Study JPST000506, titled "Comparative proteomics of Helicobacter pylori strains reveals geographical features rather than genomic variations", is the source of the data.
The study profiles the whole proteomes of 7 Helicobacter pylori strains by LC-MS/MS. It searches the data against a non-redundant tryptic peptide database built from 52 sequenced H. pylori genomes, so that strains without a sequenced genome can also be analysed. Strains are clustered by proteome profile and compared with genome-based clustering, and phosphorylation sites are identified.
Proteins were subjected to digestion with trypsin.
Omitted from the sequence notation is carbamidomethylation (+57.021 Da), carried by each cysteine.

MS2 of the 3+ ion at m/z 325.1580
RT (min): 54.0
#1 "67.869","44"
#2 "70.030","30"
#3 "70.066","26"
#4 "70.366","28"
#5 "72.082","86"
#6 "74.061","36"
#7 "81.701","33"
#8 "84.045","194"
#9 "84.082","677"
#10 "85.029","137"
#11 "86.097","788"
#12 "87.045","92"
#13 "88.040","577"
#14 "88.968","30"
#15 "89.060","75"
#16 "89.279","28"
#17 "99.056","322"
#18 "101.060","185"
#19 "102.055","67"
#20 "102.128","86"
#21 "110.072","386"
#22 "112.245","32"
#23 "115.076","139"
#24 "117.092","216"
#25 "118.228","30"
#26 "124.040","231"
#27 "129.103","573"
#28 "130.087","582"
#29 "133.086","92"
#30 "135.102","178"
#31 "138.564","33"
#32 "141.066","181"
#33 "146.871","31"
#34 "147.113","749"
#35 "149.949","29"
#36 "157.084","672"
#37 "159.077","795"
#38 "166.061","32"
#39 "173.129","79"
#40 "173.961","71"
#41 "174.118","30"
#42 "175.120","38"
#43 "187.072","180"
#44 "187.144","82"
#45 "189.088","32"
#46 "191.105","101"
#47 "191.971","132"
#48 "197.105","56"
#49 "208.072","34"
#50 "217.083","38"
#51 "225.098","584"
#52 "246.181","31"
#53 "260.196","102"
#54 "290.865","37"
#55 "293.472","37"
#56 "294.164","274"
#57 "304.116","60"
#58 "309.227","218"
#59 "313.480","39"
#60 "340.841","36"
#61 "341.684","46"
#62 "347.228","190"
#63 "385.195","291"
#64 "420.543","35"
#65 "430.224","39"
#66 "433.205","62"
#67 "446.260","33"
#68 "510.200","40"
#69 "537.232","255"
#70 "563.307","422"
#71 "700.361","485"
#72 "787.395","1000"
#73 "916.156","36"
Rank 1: DASHSESLK (confidence 98%)
PTMs: none
Precursor mass error: +1.0 ppm
Share of listed intensity explained: 65%
Bonds covered: 6 of 8
Protein match: Chaperone protein HtpG (htpG, P56116)
Residues whose order the peaks leave open: D1-A2, S5-E6
Fragment matches: 74.061 y1^2; 84.045 Imm-E-18; 84.082 Imm-K-17; 86.097 Imm-L/I; 88.040 a1; 102.055 Imm-E; 110.072 Imm-H; 129.103 y1-18; 130.087 y1-17; 147.113 y1; 159.077 a2; 174.118 y3^2; 187.072 b2; 189.088 int SE-28; 197.105 int SH-28; 217.083 int SE; 225.098 int SH; 260.196 y2; 304.116 int SES; 341.684 y6-18^2; 347.228 y3; 385.195 y7-18^2; 563.307 y5; 700.361 y6; 787.395 y7